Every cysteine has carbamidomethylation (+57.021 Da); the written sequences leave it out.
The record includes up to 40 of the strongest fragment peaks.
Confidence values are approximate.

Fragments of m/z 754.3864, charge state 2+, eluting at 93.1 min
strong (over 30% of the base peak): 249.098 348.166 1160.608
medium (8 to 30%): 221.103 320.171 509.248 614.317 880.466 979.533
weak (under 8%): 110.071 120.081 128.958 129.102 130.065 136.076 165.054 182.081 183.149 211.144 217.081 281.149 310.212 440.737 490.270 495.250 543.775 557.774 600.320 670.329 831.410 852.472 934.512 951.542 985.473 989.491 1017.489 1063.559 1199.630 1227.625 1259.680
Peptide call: [-17.0265]-QHVPETRWPIVY
Probability: 99%
Mods: cyclisation to pyroglutamate on the N-terminus
Elemental formula: C72H102N18O18
Calculated mass: 1506.7619 Da
Precursor mass error: -2.5 ppm
Intensity explained: 84%
Bonds covered: 9 of 11
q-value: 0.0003
Taxon: Homo sapiens
Neutral mass: 1506.758 Da
What each peak is: y1+ = 182.08, y2+ = 281.15, y7+ = 934.51, y8+ = 1063.56, y9+ = 1160.61, y10+ = 1259.68, b2+ = 249.10, b3+ = 348.17, b7+ = 831.41, b8+ = 1017.49, b8++ = 509.25, b9++ = 557.77, b10+ = 1227.63, b10++ = 614.32, a2+ = 221.10, a3+ = 320.17, a8+ = 989.49, a10+ = 1199.63, internal-PI-CO = 183.15, internal-PI = 211.14, internal-PIV = 310.21, internal-PETRW = 670.33, H immonium = 110.07, Y immonium = 136.08

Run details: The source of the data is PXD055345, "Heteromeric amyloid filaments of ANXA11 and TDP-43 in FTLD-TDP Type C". The sample was prepared from Homo sapiens. Experimental condition: material: prefrontal cortex, sarkosyl-insoluble filament extract; clinical group: FTLD-TDP type C; extract: sarkosyl-insoluble, chymotrypsin digest; fraction: 1. Digestion was done with chymotrypsin. The fragmentation method was HCD, and the measurements were made on Q Exactive Plus.